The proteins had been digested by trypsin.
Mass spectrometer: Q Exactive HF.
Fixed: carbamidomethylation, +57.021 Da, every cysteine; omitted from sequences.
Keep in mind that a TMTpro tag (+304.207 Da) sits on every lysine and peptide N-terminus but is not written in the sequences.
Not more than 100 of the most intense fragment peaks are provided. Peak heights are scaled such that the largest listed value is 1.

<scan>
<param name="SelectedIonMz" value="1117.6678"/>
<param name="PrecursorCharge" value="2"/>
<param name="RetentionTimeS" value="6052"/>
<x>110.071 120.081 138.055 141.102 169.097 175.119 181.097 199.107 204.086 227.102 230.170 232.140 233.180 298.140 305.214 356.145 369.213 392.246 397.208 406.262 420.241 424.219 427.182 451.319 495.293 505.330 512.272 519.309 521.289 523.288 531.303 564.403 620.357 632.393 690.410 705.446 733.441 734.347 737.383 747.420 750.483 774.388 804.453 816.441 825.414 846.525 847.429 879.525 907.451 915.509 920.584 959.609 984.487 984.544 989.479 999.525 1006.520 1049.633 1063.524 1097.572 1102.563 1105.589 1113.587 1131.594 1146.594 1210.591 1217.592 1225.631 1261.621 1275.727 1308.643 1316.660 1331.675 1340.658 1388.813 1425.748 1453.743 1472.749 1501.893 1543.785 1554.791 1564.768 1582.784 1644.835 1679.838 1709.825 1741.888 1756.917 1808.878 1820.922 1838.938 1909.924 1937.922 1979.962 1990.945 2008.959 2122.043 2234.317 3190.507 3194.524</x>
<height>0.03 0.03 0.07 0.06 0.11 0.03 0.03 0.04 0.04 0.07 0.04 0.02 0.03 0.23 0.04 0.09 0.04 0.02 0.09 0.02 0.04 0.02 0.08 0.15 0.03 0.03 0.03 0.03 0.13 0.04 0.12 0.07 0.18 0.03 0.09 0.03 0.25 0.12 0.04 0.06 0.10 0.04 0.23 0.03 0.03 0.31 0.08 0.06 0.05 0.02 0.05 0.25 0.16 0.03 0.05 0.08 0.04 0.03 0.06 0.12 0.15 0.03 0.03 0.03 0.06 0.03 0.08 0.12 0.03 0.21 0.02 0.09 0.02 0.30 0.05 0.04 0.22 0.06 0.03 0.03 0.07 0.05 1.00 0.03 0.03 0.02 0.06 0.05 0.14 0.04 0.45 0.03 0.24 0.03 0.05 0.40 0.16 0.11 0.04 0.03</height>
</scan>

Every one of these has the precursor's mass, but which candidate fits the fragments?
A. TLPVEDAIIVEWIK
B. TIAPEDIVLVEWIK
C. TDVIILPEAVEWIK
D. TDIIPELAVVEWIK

TDVIILPEAVEWIK, option C.

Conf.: very high
Explained peaks: 298.140 is internal PEA, 305.214 is intact tag, 397.208 is internal PEAV, 406.262 is b1+, 451.319 is y1+, 521.289 is b2+, 564.403 is y2+, 620.357 is b3+, 705.446 is a4+, 733.441 is b4+, 750.483 is y3+, 846.525 is b5+, 879.525 is y4+, 959.609 is b6+, 1049.633 is y6+, 1275.727 is y8+, 1388.813 is y9+, 1501.893 is y10+, 2234.317 is p+